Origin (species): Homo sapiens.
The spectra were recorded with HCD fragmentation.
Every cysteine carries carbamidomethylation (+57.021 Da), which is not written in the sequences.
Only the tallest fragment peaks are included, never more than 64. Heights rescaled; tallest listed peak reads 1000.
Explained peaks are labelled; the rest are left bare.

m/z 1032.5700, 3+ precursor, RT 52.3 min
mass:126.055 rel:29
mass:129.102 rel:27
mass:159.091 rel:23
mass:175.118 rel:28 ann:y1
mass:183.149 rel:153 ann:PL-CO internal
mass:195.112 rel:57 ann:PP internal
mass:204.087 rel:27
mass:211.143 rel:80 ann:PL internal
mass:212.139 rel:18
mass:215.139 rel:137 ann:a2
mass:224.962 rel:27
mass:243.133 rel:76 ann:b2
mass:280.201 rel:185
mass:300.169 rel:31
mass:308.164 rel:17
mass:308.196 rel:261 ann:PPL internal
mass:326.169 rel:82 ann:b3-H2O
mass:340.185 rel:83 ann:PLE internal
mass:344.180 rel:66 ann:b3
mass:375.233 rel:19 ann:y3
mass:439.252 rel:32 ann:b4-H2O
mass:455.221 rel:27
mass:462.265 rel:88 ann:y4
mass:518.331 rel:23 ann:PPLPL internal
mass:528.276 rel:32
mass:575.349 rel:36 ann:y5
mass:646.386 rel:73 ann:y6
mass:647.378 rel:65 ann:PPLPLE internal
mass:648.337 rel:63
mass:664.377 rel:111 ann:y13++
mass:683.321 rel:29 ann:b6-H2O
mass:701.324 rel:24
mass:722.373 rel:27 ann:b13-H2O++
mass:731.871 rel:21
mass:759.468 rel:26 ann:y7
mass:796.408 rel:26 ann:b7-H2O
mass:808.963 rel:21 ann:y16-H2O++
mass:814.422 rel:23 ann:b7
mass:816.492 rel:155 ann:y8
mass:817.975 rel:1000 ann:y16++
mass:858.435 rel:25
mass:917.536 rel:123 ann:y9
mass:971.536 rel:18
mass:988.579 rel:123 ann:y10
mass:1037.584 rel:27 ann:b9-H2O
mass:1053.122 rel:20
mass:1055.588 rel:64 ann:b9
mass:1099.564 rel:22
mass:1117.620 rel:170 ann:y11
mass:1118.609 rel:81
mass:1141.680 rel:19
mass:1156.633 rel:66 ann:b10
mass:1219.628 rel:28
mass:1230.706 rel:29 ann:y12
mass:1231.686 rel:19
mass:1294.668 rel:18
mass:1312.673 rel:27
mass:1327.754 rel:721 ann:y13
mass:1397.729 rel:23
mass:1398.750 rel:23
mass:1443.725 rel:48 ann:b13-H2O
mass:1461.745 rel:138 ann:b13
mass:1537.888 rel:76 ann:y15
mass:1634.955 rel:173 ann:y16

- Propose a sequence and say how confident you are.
  ELTLEDLKITGTM[Oxidation]PPLPLEATGLALSSLR
Probability correct: 0.99
Other contenders: -

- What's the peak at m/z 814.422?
  m/z 814.422 is assigned as b7, that is, the first 7 residues (ELTLEDL), charge 1+.